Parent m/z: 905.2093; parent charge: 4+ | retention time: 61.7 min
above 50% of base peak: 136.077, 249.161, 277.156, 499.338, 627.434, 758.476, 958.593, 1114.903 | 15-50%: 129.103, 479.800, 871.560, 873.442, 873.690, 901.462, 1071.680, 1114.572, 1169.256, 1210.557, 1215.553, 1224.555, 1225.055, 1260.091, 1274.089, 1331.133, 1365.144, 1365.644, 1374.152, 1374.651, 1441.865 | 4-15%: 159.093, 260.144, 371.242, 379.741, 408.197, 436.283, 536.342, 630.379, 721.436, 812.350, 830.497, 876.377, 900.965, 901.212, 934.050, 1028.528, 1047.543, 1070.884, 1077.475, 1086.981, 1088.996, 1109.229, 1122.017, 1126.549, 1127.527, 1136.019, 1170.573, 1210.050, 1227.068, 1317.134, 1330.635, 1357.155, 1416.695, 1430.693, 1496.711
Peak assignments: 499.338 y(4), 627.434 y(5) +K, 758.476 y(6) +M, 379.741 y(6) 2+, 871.560 y(7) +I, 436.283 y(7) 2+, 958.593 y(8) +S, 479.800 y(8) 2+, 1071.680 y(9) +I, 536.342 y(9) 2+, 1441.865 y(13), 721.436 y(13) 2+, 934.050 y(17) 2+, 1070.884 y(28) 3+, 1114.572 y(29) 3+ +M, 277.156 b(2) +IY, 408.197 b(3) +M, 129.103 y(1)-H2O, 249.161 a(2), 900.965 precursor-NH3 4+, 260.144 int MK, 136.077 imm Y, 159.093 imm W, 901.212 precursor-NH3 4+ iso1, 901.462 precursor-NH3 4+ iso2, 1114.903 y(29) 3+ iso1
Sequences that fit: {"IYMANVENTSYWLQPSLQPSSVISIMKPVRK and a calcium ion in place of two protons (+37.947 Da), position not fixed by the fragments": "40%", "anything else": "60%"}
Observed mass: 3616.808 Da

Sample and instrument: Digestion of the proteins employed trypsin. The measurements used Orbitrap Exploris 480 as the mass spectrometer and HCD for fragmentation.